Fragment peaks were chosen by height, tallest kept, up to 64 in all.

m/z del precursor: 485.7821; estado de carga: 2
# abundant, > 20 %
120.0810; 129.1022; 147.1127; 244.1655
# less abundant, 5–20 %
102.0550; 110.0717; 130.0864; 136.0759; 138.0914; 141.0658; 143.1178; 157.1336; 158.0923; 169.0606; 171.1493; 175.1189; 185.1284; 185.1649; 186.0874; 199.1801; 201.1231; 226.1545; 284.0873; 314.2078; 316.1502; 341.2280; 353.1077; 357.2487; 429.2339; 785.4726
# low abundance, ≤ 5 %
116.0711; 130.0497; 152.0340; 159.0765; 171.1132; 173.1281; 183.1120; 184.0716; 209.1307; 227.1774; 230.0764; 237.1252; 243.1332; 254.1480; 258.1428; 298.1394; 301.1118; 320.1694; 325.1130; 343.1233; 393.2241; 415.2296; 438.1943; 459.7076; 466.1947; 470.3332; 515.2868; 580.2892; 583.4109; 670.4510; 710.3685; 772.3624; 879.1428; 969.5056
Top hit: ANDSLLIPK - very strong, 99%
Mods: none
Error: +0.2 ppm
Matched intensity: 60%
Backbone bonds with an ion: 7 of 8
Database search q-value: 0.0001
Source protein: Uncharacterized protein YdbB (ydbB, P96597)
Location: 73-81
Organism: Bacillus subtilis
Residues the ladder does not order: A1-N2
Annotated peaks: 129.1022 y1-18, 130.0864 y1-17, 147.1127 y1, 158.0923 a2, 169.0606 b2-17, 173.1281 int SL-28, 183.1120 int SL-18, 186.0874 b2, 199.1801 int LL-28, 201.1231 int SL, 226.1545 y2-18, 227.1774 int LL, 230.0764 int ND, 244.1655 y2, 284.0873 b3-17, 298.1394 int DSL-18, 301.1118 b3, 314.2078 int SLL, 316.1502 int DSL, 357.2487 y3, 429.2339 int DSLL, 470.3332 y4, 583.4109 y5, 670.4510 y6, 710.3685 b7-17, 785.4726 y7

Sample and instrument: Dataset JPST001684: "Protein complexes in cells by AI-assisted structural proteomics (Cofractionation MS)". Species sampled: Bacillus subtilis subsp. subtilis str. 168. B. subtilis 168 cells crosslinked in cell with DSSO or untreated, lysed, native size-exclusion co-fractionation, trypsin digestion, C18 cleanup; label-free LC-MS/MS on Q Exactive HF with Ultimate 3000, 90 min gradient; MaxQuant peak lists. The sample: strain: 168. Cleavage enzyme: trypsin.